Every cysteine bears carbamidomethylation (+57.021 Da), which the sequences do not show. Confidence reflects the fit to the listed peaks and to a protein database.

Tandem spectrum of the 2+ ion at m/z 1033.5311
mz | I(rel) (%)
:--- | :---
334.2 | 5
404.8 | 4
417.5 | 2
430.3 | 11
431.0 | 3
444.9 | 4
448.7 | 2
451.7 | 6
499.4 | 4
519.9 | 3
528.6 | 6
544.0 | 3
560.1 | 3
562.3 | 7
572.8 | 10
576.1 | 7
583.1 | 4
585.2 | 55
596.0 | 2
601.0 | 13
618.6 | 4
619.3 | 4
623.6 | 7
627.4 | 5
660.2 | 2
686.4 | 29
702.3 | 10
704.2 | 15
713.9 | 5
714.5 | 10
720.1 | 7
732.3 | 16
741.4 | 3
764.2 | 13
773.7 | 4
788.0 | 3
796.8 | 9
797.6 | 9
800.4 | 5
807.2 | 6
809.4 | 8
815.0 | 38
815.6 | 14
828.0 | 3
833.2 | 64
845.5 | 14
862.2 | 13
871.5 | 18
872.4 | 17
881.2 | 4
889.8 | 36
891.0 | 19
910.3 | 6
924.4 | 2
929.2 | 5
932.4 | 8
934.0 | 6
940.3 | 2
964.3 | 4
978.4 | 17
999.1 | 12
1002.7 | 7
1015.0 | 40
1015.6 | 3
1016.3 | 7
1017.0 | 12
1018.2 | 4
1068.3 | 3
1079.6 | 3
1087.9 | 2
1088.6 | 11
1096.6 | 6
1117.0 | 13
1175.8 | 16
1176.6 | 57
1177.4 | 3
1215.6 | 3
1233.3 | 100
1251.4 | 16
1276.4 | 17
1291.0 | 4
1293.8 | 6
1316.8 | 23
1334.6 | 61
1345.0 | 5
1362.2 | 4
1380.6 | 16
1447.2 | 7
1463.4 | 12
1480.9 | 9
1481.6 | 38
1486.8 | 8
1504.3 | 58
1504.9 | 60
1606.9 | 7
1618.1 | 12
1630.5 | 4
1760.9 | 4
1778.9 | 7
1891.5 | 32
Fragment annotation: {"y5": 585.2, "y6 +T": 686.4, "y8 +YE": 978.4, "y9 +T": 1079.6, "y10 +P": 1176.6, "y11 +G": 1233.3, "y12 +T": 1334.6, "y14 +GL": 1504.9, "y15^2+ +L": 809.4, "b5": 562.3, "b6 +G": 619.3, "b7 +L": 732.3, "b8 +T": 833.2, "b11 +GPT": 1088.6, "b12 +Y": 1251.4, "b13 +E": 1380.6, "b14 +T": 1481.6, "b17 +PAE": 1778.9, "y11-18": 1215.6, "b4-18": 431.0, "b6-18": 601.0, "b17-18": 1760.9, "a7": 704.2, "y7 or b8-18": 815.6}
Best candidate: EGVYLGLTGPTYETPAEIR - very strong
Modified residues: none
Precursor mass error: +5.3 ppm
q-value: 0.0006
Source protein: Purine nucleoside phosphorylase (C8U37_10758, A0A2T5ILJ2)
Observed mass: 2065.048 Da
Order not shown by the fragments: E1-Y4, P15-E17, I18-R19

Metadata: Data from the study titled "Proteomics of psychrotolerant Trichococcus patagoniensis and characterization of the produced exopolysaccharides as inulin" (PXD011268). The origin of the sample is Trichococcus patagoniensis. Sample details: strain: DSM 18806T; material: cells; treatment: growth at 30 °C; extract: French press lysate, in-gel tryptic digest; fraction: gel slice c. The peptides come from proteins digested with trypsin. Mass spectrometer LTQ Orbitrap, fragmentation CID. Low-resolution MS/MS; allow 0.5 m/z on fragment masses.